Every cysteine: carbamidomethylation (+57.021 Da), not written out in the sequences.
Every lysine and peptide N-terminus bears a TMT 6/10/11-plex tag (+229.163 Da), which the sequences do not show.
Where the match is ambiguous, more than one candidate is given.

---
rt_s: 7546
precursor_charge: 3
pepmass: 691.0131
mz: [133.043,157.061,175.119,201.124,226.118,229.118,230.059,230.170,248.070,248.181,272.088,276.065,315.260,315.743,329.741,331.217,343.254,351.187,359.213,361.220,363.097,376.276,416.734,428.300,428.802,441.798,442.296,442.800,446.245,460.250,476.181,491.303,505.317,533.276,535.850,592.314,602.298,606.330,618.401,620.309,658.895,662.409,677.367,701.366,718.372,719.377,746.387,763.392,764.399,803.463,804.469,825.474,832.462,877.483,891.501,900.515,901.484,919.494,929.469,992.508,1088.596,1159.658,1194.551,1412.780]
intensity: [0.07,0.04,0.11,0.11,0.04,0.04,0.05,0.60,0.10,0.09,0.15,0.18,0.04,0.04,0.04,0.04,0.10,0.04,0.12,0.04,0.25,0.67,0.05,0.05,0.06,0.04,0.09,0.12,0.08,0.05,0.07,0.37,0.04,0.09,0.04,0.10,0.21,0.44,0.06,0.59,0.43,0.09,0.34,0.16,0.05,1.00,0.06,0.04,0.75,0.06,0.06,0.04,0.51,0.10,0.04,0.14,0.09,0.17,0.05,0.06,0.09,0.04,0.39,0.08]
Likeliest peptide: ESSSVLSCDISADDK (99%)
Modifications: only the fixed ones; Bonds covered: 14 of 14; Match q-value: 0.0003; Neutral mass: 2070.017 Da; Order not fixed by the main ion series: none
Peak assignments:
133.043	imm. C(cam)
201.124	int. LS
229.118	int. DI
230.059	int. SC-H2O
230.170	cleaved tag
248.070	int. SC
276.065	int. CD
331.217	a1
359.213	b1
363.097	int. SCD
376.276	y1
446.245	b2
476.181	int. LSCD
491.303	y2
533.276	b3
592.314	a4
602.298	b4-H2O
606.330	y3
620.309	b4
677.367	y4
701.366	b5-H2O
719.377	b5
746.387	y5-H2O
764.399	y5
804.469	a6
832.462	b6
877.483	y6
891.501	a7
901.484	b7-H2O
919.494	b7
992.508	y7
1194.551	b9

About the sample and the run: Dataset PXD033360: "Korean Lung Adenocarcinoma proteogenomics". The sample derives from Homo sapiens. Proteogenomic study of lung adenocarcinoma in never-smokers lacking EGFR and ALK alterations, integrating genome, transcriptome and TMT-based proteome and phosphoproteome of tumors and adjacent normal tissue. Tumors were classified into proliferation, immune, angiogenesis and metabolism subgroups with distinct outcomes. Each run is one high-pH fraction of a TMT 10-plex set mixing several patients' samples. Conditions of this sample: material: lung tissue; clinical group: never-smoker lung adenocarcinoma without EGFR or ALK alteration; extract: tryptic peptides, high-pH reversed-phase fraction, global proteome; fraction: 10. Protease used: trypsin. Measured on Q Exactive (HCD).